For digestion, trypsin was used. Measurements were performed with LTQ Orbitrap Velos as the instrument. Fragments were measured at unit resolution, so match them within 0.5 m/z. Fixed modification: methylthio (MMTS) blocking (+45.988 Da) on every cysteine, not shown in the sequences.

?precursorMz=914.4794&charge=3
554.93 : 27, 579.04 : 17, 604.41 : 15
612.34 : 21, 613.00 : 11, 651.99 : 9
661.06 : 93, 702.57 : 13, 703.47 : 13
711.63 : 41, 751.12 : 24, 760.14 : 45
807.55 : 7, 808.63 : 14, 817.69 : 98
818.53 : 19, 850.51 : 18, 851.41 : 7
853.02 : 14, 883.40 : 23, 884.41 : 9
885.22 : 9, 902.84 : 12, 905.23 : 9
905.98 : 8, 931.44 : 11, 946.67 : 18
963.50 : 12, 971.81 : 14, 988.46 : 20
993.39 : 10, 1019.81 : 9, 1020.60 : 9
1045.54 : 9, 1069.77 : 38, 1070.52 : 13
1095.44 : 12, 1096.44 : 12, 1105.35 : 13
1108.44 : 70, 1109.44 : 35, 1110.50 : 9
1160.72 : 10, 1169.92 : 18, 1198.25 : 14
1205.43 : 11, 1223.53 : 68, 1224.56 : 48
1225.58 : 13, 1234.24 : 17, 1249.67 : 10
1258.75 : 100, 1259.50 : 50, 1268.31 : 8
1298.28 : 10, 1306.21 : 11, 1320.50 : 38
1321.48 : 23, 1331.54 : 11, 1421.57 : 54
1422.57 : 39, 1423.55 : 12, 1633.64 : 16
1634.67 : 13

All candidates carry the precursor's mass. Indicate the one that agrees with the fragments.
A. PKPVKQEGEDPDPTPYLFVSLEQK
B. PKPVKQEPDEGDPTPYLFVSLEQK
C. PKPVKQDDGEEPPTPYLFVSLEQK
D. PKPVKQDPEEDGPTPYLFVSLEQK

A.

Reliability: 90%
What each peak is:
- y10 2+, 612.34
- b12 2+, 661.06
- y12 2+, 711.63
- b14 2+, 760.14
- b7, 807.55
- y14 2+, 817.69
- b17 2+, 946.67
- y8, 963.50
- b9, 993.39
- b18 2+, 1019.81
- b19 2+, 1069.77
- b10, 1108.44
- b10 iso1, 1109.44
- y20 2+ or b21-H2O 2+, 1160.72
- b11, 1205.43
- y10, 1223.53
- y10 iso1, 1224.56
- b22 2+, 1234.24
- y22-H2O 2+, 1249.67
- y22 2+, 1258.75
- b23 2+, 1298.28
- b12, 1320.50
- b12 iso1, 1321.48
- y12, 1421.57
- y12 iso1, 1422.57
- y14, 1633.64
- y14 iso1, 1634.67